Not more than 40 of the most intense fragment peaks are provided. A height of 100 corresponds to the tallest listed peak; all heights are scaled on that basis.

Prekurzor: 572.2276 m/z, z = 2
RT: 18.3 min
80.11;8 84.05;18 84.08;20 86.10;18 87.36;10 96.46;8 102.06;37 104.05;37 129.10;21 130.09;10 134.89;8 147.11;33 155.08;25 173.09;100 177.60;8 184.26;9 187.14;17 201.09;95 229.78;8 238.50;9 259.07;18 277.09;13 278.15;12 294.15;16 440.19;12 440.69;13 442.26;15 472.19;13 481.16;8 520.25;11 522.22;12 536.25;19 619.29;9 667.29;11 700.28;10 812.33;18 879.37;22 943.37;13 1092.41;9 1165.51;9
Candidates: {"AEMEM[+15.9949]NQM[+15.9949]K": "60%", "AEM[+15.9949]EM[+15.9949]NQMK": "25%", "AEM[+15.9949]EMNQM[+15.9949]K": "15%"}
The peaks do not settle the modification site.
Observed mass: 1142.441 Da
Peaks accounted for for the first candidate: 173.09 -> a2, 201.09 -> b2, 104.05 -> M immonium, 102.06 -> E immonium, 147.11 -> y1, 879.37 -> y7-CH4SO, 129.10 -> y1-H2O, 84.08 -> K-NH3 immonium, 536.25 -> y4, 812.33 -> y6, 84.05 -> E-H2O immonium, 259.07 -> EM[+15.9949]-H2O internal, 294.15 -> y2, 472.19 -> y7(2+), 440.69 -> y7-CH4SO(2+) iso1, 943.37 -> y7, 277.09 -> EM[+15.9949] internal, 440.19 -> y7-CH4SO(2+), 130.09 -> y1-NH3, 619.29 -> y5-CH4SO

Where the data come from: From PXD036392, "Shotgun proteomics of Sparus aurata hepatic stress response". The analysed material came from Sparus aurata. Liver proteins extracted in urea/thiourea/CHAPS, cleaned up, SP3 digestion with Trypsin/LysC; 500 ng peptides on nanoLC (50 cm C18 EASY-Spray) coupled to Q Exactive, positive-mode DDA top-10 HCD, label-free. The protease here was trypsin. The instrument used was Q Exactive.